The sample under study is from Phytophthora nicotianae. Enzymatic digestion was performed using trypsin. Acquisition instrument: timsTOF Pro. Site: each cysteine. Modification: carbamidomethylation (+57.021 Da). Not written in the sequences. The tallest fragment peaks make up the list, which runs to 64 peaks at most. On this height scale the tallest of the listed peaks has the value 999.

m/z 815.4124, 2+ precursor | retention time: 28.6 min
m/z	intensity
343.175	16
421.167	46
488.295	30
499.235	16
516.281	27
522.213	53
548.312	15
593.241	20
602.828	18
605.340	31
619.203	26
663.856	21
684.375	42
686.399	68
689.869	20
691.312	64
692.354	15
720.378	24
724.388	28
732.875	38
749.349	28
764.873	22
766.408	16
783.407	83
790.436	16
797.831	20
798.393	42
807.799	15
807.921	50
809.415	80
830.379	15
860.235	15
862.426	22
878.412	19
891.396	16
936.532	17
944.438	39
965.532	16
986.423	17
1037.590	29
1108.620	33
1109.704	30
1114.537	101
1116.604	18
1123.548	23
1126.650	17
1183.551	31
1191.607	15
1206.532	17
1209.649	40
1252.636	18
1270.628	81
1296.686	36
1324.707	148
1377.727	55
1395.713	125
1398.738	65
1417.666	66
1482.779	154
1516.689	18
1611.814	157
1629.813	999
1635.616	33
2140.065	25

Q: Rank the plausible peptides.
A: VLM(+15.99)GVGIHLTATDASE (prob. 99%)

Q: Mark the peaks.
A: 1629.813 [prec], 1482.779 [b15], 1324.707 [b13], 1395.713 [b14], 1114.537 [y11], 1270.628 [y13], 686.399 [b7], 1417.666 [y14], 1377.727 [b14-H2O], 522.213 [y5], 1209.649 [b12], 944.438 [y9], 732.875 [b15-H2O^2], 1108.620 [b11], 605.340 [b12^2], 1037.590 [b10], 516.281 [b5], 593.241 [y6], 1252.636 [y13-H2O], 936.532 [b9]

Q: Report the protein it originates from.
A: Actin-depolymerizing factor (AM587_10014269, W2IRR1), residues 114 to 129.